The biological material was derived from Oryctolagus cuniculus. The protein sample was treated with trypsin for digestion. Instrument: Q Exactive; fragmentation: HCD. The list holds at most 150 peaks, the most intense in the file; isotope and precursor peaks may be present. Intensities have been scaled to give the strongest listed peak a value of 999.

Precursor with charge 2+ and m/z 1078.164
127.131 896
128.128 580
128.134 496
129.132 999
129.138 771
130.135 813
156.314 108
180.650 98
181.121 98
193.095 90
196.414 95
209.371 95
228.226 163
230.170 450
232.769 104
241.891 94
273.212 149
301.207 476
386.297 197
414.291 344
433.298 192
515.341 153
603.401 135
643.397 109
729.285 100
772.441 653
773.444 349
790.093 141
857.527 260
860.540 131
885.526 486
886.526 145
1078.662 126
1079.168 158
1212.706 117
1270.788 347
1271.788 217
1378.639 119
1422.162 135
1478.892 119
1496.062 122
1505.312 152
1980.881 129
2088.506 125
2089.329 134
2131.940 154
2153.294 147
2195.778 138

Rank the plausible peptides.
1. (tmt)-AITQELPSLLGSLGLGK(tmt) [high, 99%]

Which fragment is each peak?
reporter (127.13), reporter (128.13), reporter (128.13), reporter (129.13), reporter (129.14), reporter (130.14), intact tag (230.17), a1 (273.21), b1 (301.21), a2 (386.30), b2 (414.29), y2 (433.30), b3 (515.34), y4 (603.40), b4 (643.40), b5 (772.44), b5 M+1 (773.44), a6 (857.53), y7 (860.54), b6 (885.53), b6 M+1 (886.53), y11 (1270.79), y11 M+1 (1271.79)

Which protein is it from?
Sarcalumenin (SRL, P13666), residues 433 to 449.

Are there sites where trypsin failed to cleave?
No missed cleavages.

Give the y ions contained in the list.
y2, y4, y7 and y11.